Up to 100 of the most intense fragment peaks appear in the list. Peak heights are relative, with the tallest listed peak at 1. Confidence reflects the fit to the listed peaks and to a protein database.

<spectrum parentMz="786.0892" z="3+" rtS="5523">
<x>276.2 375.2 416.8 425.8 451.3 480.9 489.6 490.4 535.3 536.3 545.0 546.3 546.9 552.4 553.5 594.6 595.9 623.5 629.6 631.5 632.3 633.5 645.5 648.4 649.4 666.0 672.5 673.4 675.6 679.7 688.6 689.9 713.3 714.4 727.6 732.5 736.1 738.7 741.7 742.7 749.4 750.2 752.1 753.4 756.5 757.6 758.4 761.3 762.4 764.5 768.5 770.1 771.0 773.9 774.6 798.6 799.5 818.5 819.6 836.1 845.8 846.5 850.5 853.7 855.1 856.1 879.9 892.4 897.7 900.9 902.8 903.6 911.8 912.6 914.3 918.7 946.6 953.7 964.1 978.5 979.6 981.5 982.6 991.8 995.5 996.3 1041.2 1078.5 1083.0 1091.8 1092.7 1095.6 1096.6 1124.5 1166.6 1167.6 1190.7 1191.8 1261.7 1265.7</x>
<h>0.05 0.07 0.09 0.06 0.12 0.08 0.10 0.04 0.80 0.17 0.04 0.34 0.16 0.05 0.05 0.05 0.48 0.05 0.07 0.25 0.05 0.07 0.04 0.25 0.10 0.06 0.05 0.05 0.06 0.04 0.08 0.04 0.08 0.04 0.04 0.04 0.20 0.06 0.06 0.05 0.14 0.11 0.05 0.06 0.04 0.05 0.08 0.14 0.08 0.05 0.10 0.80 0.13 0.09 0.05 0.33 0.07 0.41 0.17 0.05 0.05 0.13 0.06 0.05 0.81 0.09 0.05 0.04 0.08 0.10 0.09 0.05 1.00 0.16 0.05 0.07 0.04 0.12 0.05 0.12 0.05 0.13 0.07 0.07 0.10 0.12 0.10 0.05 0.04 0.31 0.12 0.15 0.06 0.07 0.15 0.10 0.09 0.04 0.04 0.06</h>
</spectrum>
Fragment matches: 276.2 = y2, 375.2 = y3, 535.3 = y4, 536.3 = y4 13C, 546.3 = b7^2+, 595.9 = b8^2+, 631.5 = b9^2+, 633.5 = y11^2+, 648.4 = y5, 649.4 = y5 13C, 688.6 = b10^2+, 689.9 = y12^2+, 749.4 = b4, 770.1 = b11^2+, 798.6 = b12^2+, 818.5 = y7, 819.6 = y7 13C, 850.5 = b5, 855.1 = b13^2+, 911.8 = b14^2+, 978.5 = b6, 979.6 = b6 13C, 981.5 = y8, 1041.2 = b16^2+, 1091.8 = b17^2+, 1095.6 = y9, 1096.6 = y9 13C, 1166.6 = y10, 1167.6 = y10 13C, 1190.7 = b8, 1191.8 = b8 13C, 1261.7 = b9, 1265.7 = y11
Candidate: [+304.2071]-SEDITQIVANYGLIC[+57.0215]VTR - very strong, 99%
PTMs: a TMTpro tag on the N-terminus and carbamidomethylation on C15
Intensity explained: 62%
Bond coverage: 14 of 17
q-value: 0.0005
Taxon: Homo sapiens
Order not fixed by the main ion series: S1-I4

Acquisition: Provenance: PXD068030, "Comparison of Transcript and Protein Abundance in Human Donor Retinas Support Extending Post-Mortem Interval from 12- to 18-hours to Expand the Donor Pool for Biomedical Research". The analysed material came from Homo sapiens. Experimental condition: material: retina (macular punch inferior to fovea); mixed in multiplex: post-mortem interval 12 h and 18 h, 7 donors; fraction: high pH fraction 30% acetonitrile. The sample was digested using trypsin. Peptides were fragmented with CID and the spectra were recorded on Orbitrap Eclipse. Low-resolution MS/MS; allow 0.5 m/z on fragment masses.